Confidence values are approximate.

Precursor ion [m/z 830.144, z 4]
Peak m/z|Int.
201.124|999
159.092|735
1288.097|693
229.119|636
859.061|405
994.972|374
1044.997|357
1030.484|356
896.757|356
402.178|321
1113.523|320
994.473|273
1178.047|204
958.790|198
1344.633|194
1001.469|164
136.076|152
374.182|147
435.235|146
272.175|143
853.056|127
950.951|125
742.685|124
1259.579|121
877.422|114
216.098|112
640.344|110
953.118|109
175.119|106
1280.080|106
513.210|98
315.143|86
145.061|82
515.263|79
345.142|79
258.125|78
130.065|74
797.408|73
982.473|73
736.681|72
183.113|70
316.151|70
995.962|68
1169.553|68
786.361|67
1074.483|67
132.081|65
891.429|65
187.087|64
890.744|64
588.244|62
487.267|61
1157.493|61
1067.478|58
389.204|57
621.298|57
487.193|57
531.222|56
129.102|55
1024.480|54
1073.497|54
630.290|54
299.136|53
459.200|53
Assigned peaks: 136.076 = imm. Y | 145.061 = internal SG | 159.092 = imm. W | 175.119 = y(1) | 201.124 = a(2) | 216.098 = internal SGA | 229.119 = b(2) | 258.125 = internal AW | 272.175 = y(2) | 315.143 = internal GAW | 316.151 = b(3) | 345.142 = internal ESGA | 389.204 = y(6)++ | 402.178 = internal SGAW | 435.235 = y(3) | 487.193 = internal GYEH | 531.222 = internal YEHT | 621.298 = y(5) | 630.290 = b(6) | 640.344 = y(10)++ | 742.685 = y(18)+++ | 797.408 = y(13)++ | 859.061 = y(21)+++ | 877.422 = y(14)++ | 896.757 = y(22)+++ | 950.951 = y(15)++ | 958.790 = y(23)+++ | 982.473 = y(24)+++ | 994.473 = y(16)++ | 994.972 = y(16)++ M+1 | 1001.469 = y(25)+++ | 1030.484 = y(26)+++ | 1044.997 = y(17)++ | 1073.497 = y(27)+++ | 1074.483 = b(10)-H2O | 1113.523 = y(18)++ | 1178.047 = y(19)++ | 1259.579 = y(20)++ | 1288.097 = y(21)++ | 1344.633 = y(22)++
Call: VESGAWIGYEHTSFC[Carbamidomethyl]GQQ[Deamidated]FILERGEYPR, 55%; or VESGAWIGYEHTSFC[Carbamidomethyl]GQ[Deamidated]QFILERGEYPR, 45%
Same sequence; the site is what is uncertain.
Neutral mass: 3316.547 Da

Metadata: This one is from Homo sapiens. The sample: material: lens fiber cells; extract: urea-insoluble fraction; lens region: inner nucleus. Proteolysis: trypsin. Mass spectrometer Q Exactive, fragmentation HCD.